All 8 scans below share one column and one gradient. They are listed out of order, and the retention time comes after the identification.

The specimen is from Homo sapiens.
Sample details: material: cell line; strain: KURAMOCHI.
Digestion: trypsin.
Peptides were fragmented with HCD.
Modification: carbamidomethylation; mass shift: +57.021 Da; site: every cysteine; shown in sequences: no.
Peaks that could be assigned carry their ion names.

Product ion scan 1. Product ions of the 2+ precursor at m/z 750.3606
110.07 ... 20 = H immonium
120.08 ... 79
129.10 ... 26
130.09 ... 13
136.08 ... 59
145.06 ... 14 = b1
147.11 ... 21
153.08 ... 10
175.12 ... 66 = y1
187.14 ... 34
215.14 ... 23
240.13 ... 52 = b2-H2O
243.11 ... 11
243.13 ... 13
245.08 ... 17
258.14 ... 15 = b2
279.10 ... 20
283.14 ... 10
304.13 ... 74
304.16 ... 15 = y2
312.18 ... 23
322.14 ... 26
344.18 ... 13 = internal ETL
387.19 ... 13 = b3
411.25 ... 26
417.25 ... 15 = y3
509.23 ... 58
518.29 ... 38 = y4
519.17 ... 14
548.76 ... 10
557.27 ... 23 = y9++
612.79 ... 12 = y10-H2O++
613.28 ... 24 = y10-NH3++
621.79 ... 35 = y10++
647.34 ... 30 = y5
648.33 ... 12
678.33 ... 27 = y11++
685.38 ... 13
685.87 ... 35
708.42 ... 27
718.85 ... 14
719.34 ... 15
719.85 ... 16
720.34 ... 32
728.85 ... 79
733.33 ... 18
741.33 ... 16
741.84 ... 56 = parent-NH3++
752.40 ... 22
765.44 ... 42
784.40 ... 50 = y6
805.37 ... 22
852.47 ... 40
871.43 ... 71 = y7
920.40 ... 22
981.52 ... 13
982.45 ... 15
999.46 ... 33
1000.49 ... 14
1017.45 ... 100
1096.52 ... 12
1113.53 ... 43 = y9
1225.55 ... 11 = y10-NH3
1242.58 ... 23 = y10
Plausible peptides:
1. (+43.01)-TLENQSHETLER (near certain, 99%)
Recorded at 74.8 min

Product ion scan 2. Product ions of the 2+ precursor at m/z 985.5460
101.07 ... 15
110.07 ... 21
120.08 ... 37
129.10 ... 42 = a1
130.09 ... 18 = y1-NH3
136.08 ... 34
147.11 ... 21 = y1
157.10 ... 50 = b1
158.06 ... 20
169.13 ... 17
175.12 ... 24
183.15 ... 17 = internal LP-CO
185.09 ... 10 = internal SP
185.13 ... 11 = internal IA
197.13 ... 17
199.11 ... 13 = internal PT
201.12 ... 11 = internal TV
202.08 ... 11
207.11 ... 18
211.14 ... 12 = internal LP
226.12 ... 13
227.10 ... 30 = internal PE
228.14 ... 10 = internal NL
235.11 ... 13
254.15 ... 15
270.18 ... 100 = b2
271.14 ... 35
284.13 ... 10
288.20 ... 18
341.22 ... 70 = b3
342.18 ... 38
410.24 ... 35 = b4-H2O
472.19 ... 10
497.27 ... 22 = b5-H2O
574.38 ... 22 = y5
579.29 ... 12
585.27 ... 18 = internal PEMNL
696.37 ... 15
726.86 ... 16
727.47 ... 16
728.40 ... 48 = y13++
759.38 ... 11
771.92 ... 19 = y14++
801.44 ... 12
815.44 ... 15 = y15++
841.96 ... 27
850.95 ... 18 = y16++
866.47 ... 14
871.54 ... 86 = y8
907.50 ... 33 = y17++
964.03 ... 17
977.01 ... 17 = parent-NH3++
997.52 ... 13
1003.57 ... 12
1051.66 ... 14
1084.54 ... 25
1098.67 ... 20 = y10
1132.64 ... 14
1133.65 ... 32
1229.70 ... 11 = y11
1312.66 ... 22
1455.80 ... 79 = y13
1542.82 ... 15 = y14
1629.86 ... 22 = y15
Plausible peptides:
1. (+43.01)-IIASSPEMNLPTVSALRK (near certain, 99%)
Recorded at 218.5 min

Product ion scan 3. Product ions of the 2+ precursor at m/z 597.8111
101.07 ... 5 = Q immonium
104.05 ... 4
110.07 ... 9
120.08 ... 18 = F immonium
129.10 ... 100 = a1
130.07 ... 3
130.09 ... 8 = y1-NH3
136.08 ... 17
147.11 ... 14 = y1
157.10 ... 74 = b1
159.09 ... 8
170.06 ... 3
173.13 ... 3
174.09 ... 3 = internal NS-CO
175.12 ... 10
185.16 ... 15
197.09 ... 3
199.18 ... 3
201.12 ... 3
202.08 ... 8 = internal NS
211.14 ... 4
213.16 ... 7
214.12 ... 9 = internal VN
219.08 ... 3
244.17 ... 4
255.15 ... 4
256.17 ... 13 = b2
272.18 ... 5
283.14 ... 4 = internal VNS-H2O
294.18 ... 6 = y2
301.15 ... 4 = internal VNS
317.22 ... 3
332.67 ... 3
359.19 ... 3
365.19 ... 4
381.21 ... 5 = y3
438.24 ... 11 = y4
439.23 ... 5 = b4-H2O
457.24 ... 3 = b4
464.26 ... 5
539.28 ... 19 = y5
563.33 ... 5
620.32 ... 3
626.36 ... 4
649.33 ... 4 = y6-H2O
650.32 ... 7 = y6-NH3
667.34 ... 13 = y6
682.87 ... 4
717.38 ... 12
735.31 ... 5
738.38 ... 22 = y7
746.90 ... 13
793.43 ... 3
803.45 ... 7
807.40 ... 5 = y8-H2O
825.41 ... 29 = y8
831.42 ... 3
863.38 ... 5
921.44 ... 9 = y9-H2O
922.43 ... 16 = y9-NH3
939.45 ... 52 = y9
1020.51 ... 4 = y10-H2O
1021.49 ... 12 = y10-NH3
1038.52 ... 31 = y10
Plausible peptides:
1. (+43.01)-IVNSAQTGSFK (near certain, 99%)
Recorded at 131.0 min

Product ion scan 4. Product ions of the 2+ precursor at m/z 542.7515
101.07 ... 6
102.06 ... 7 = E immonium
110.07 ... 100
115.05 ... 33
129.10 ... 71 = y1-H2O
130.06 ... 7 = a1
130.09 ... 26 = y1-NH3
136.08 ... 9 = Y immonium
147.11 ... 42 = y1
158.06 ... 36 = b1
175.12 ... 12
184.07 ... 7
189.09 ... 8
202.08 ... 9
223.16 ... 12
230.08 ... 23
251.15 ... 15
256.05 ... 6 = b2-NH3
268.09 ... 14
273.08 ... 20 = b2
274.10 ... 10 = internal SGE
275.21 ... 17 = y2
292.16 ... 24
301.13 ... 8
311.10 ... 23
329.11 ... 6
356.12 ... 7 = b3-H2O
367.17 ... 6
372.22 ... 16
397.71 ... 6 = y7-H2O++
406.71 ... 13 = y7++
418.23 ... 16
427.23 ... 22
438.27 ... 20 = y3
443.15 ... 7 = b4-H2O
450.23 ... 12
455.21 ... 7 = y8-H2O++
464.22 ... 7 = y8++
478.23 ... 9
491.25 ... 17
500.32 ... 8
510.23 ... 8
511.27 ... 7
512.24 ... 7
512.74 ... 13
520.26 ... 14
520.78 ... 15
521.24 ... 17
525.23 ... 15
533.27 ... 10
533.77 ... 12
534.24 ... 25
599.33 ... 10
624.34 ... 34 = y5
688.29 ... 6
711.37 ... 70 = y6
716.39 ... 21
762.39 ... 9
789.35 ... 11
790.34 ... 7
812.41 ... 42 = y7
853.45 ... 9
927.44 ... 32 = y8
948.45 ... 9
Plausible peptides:
1. (+43.01)-NDTSGEYKK (near certain, 99%)
Recorded at 21.3 min

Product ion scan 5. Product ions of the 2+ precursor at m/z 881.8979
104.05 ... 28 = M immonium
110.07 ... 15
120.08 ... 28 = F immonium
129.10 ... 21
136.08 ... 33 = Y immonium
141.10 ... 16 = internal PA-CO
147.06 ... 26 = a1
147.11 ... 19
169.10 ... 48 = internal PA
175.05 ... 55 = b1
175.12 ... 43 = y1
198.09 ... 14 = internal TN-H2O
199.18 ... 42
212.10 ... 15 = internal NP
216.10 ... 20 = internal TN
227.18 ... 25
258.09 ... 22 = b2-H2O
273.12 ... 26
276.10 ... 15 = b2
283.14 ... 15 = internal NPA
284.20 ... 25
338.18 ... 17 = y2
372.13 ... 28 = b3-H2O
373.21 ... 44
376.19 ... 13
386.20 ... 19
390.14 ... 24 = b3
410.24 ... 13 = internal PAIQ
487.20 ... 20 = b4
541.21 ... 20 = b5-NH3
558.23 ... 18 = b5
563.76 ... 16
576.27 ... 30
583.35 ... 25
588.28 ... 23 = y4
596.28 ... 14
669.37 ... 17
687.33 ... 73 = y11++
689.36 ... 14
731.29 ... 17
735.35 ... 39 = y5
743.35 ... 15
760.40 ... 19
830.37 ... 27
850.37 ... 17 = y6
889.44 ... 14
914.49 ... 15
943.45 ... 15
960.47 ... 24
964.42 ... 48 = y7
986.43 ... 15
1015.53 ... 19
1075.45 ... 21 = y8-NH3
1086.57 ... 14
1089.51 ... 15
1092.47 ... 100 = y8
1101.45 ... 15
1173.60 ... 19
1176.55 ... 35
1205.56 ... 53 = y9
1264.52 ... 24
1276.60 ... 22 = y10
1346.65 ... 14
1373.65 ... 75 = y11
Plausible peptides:
1. (+43.01)-MTNPAIQNDFSYYR (near certain, 99%)
Probably co-isolated: LLGMGLSEAEAIGADSAR (2+, m/z 880.95): 227.18 is b2, 284.20 is b3, 576.27 is y6, 689.36 is y7, 760.40 is y8, 889.44 is y9, 960.47 is y10, 1089.51 is y11, 1176.55 is y12, 1346.65 is y14
Recorded at 194.4 min

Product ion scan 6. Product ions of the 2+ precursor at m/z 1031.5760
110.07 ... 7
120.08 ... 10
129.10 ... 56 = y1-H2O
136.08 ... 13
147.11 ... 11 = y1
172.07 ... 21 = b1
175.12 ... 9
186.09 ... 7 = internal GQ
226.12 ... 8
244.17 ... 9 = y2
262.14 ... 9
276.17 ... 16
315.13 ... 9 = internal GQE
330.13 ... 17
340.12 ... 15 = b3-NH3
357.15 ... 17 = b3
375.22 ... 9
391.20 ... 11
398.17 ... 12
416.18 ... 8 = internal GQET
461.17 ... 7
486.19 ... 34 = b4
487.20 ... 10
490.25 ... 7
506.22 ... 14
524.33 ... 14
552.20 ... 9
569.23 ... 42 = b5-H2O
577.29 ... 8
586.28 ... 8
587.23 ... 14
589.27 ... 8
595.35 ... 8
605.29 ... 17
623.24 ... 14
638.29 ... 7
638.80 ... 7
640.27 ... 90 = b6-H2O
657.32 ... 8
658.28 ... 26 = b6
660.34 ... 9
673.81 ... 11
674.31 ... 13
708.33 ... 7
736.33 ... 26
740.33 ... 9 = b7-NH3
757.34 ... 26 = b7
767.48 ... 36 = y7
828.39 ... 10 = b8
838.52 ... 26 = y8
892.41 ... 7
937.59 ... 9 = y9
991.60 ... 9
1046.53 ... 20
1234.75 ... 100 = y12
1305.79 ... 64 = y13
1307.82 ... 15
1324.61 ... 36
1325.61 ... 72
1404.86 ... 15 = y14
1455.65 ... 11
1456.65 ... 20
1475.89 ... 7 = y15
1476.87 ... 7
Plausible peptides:
1. (+43.01)-QGQETAVAPSLVAPALNKPK (near certain, 99%)
Recorded at 164.5 min

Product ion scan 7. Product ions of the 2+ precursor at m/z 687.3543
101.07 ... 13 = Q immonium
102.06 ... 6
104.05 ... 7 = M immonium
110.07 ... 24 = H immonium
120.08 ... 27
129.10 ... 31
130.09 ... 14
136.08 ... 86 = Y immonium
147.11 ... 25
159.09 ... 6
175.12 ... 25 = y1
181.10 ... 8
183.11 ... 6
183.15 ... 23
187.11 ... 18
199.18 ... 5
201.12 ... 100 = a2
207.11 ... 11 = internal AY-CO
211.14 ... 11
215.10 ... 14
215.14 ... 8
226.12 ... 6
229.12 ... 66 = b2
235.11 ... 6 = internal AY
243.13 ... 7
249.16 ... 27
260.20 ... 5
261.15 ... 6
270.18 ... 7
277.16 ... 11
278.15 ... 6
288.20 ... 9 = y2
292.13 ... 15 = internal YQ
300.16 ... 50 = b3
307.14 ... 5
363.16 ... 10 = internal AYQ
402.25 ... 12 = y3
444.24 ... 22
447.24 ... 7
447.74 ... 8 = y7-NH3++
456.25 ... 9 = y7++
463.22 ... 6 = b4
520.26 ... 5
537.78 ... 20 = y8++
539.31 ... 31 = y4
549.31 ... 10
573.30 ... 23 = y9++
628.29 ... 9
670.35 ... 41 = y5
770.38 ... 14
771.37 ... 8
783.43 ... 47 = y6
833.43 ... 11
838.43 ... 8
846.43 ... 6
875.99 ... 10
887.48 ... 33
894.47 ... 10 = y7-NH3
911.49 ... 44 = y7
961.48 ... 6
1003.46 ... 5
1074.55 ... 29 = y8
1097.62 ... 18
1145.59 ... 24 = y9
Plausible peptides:
1. DIAYQLMHNIR (near certain, 99%)
Recorded at 170.3 min

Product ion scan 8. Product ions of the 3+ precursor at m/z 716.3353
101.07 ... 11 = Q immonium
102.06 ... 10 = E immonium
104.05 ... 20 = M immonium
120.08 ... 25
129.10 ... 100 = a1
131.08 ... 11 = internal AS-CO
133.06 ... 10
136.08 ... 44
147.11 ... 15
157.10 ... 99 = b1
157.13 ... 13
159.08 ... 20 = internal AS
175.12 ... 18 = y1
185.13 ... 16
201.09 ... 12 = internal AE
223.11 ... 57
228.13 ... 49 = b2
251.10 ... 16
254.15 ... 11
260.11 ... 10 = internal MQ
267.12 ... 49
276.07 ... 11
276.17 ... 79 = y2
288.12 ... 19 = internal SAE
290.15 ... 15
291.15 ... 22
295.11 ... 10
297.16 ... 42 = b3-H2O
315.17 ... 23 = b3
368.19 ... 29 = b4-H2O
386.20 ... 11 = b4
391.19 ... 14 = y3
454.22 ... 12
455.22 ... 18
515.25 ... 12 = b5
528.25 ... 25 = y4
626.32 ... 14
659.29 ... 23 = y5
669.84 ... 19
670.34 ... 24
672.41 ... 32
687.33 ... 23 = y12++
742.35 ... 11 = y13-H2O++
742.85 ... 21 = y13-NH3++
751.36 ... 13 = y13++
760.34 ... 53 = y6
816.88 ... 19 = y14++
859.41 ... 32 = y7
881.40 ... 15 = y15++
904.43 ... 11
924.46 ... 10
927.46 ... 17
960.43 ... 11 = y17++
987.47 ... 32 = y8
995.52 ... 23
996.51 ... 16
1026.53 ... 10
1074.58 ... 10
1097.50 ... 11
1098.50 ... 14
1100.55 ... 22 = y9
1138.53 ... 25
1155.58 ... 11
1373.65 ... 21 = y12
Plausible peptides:
1. (+43.01)-LASAEMQGSELQVTMHDTR (near certain, 99%)
Recorded at 180.2 min